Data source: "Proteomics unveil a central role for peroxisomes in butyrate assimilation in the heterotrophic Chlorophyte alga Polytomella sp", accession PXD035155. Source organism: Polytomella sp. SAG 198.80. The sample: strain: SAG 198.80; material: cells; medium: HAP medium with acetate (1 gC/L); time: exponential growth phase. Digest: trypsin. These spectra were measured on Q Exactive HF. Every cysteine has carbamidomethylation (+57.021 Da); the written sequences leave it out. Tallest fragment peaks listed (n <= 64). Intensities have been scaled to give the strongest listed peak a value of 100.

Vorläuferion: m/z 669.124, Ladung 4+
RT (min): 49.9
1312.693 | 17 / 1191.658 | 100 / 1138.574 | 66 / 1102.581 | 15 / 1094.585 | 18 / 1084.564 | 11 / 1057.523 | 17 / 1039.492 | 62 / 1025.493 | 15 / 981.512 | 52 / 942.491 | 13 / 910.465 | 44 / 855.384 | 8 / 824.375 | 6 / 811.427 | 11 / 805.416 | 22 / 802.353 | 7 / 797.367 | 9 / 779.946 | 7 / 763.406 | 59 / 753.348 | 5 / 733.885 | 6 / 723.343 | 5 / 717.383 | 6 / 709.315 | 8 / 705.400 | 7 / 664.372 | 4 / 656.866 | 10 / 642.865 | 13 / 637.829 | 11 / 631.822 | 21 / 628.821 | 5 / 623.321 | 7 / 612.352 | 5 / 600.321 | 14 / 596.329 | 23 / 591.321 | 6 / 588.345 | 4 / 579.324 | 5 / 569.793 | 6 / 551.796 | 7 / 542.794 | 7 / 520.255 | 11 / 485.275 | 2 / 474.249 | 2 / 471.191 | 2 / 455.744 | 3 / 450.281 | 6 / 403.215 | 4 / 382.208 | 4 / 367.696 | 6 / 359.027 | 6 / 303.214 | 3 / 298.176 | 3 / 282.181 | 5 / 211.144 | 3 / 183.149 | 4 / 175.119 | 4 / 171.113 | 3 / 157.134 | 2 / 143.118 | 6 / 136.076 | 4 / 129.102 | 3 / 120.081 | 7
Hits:
1) GIPESALVHAPLSPLPIAFPTDKFR (90%)
PTMs: none; Chemical formula: C126H197N31O33; Matched intensity: 40%; Cleavages seen: 8 of 24; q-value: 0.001; Precursor neutral mass: 2672.467 Da; Order not shown by the fragments: G1-I2, P3-L15, P20-D22, K23-F24
Fragment ions: 175.119 is y1; 450.281 is y3; 763.406 is y6; 382.208 is y6^2+; 910.465 is y7; 455.744 is y7^2+; 981.512 is y8; 1094.585 is y9; 1191.658 is y10; 596.329 is y10^2+; 171.113 is b2; 143.118 is a2; 282.181 is internal-APL; 298.176 is internal-PLS; 120.081 is imm F